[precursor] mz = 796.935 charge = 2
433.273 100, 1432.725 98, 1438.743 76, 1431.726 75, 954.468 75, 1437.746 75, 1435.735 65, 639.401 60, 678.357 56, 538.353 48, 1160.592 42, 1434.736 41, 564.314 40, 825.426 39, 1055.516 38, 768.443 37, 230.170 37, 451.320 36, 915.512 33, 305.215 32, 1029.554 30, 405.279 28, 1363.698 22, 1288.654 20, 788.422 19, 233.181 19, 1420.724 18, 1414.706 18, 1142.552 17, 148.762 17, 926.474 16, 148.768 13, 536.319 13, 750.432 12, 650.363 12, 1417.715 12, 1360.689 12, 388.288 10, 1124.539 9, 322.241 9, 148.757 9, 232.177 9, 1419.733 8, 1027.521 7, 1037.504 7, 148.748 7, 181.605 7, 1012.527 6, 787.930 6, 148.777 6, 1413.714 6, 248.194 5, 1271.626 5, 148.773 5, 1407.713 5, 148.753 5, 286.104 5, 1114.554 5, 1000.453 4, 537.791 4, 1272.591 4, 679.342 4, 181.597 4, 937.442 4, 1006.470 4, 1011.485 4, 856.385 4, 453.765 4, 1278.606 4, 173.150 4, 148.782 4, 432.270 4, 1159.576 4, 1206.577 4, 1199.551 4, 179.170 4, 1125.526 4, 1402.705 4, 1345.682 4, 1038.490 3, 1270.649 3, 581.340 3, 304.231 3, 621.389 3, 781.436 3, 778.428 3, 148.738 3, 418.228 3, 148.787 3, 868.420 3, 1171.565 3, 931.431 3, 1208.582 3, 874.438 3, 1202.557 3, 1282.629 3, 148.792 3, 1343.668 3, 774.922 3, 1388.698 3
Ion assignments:
y1 +K[+304.2071] 451.32
y2 +S 538.35
y3 +T 639.40
y4 +E 768.44
y5 +F 915.51
y6 +N 1029.55
y7 +M 1160.59
b1 +[+304.2071]-Q 433.27
b2 +M 564.31
b3 +N 678.36
b4 +F 825.43
b5 +E 954.47
b6 +T 1055.52
b7 +S 1142.55
y3-H2O 621.39
y4-H2O 750.43
y6-NH3 1012.53
b5-NH3 937.44
b6-H2O 1037.50
b6-NH3 1038.49
b7-H2O 1124.54
b7-NH3 1125.53
a1 405.28
a2 536.32
a3 650.36
a5 926.47
a6 1027.52
a7 1114.55
parent-H2O(2+) 787.93
parent-NH3(2+) 788.42
cleaved tag 305.22
Assignment: [+304.2071]-QMNFETSK[+304.2071] (0.99)
Modifications: a TMTpro tag on the N-terminus and a TMTpro tag on K8
Calculated monoisotopic mass: 1591.8525 Da
Cleavages seen: 7 of 7
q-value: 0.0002
Measured neutral mass: 1591.855 Da
Stretches of unproven order: none

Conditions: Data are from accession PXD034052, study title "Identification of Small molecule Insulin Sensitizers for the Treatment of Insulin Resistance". Source organism: Mus musculus. Reduction, alkylation, SP3 cleanup, trypsin/Lys-C digestion, TMTpro-16plex labelling, pooling, basic pH reverse-phase fractionation (24 fractions, 12 analysed), stage-tip desalting, LC-MS/MS on Orbitrap Eclipse. Sample conditions: multiplex: pooled TMTpro-16plex channels of mixed experimental conditions. Cleaved with trypsin. Tandem mass spectra were obtained on Orbitrap Eclipse by means of HCD fragmentation.